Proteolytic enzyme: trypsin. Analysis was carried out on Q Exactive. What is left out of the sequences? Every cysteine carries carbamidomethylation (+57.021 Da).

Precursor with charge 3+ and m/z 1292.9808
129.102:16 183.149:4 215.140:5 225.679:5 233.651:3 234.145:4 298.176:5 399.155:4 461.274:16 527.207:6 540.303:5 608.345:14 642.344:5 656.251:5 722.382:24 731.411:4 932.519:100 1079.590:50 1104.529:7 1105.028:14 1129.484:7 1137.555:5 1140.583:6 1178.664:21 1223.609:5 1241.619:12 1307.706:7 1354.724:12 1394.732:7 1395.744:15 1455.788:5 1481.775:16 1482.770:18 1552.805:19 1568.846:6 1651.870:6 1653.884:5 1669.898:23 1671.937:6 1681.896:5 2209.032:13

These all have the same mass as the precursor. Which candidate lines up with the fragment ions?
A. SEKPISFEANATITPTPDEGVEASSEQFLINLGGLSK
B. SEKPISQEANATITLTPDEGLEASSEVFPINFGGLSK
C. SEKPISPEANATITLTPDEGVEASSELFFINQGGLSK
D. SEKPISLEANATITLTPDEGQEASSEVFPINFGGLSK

D fits best.

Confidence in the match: confident
Ion assignments: 234.145 is y2, 461.274 is y5, 608.345 is y6, 722.382 is y7, 932.519 is y9, 1079.590 is y10, 540.303 is y10 2+, 1178.664 is y11, 1307.706 is y12, 1394.732 is y13, 1481.775 is y14, 1552.805 is y15, 1104.529 is y21 2+, 642.344 is b6, 1140.583 is b11, 1241.619 is b12, 1354.724 is b13, 1455.788 is b14, 1568.846 is b15, 1669.898 is b16, 129.102 is y1-H2O, 1223.609 is b12-H2O, 1651.870 is b16-H2O, 215.140 is internal TI, 298.176 is internal PIS, 399.155 is internal PDEG, 527.207 is internal PDEGQ, 656.251 is internal PDEGQE, 1105.028 is y21 2+ isotope, 1482.770 is y14 isotope